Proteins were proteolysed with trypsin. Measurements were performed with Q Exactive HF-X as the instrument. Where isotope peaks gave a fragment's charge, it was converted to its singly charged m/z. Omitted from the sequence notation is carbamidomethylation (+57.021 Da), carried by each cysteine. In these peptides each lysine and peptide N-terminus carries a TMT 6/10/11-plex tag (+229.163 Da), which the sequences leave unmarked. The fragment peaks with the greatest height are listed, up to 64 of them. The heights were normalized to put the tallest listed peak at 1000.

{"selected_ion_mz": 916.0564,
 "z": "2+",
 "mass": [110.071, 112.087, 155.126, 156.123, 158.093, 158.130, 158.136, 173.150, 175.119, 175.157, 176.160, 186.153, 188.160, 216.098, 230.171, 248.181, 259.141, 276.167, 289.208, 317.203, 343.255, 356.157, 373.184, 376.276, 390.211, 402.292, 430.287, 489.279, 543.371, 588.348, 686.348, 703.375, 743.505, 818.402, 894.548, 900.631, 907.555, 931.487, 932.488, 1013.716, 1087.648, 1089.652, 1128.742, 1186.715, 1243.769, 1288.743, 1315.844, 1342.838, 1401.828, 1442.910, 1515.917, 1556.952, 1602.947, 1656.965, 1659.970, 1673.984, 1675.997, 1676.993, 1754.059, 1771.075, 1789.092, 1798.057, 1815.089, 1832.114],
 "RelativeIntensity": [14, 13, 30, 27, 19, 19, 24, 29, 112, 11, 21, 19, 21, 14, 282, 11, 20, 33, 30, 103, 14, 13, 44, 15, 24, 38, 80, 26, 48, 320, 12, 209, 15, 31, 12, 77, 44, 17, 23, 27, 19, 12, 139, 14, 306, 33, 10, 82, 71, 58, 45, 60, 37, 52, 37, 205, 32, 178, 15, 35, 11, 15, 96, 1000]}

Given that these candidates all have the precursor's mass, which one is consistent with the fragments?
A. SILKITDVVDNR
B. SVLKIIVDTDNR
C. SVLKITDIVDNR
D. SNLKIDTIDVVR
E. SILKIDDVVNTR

Answer: E (SILKIDDVVNTR). b and y ions that find a matching peak: 11 for A, 3 for B, 3 for C, 3 for D and 18 for E.

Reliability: 0.99
Peak identities: [(112.087, "imm. R-NH3"), (158.093, "y1-NH3"), (175.119, "y1"), (216.098, "NT internal"), (230.171, "cleaved tag"), (259.141, "y2-NH3"), (276.167, "y2"), (289.208, "a1"), (317.203, "b1"), (373.184, "y3-NH3"), (390.211, "y3"), (402.292, "a2"), (430.287, "b2"), (489.279, "y4"), (543.371, "b3"), (588.348, "y5"), (686.348, "y6-NH3"), (703.375, "y6"), (818.402, "y7"), (900.631, "b4"), (931.487, "y8"), (1013.716, "b5"), (1128.742, "b6"), (1243.769, "b7"), (1288.743, "y9"), (1342.838, "b8"), (1401.828, "y10")]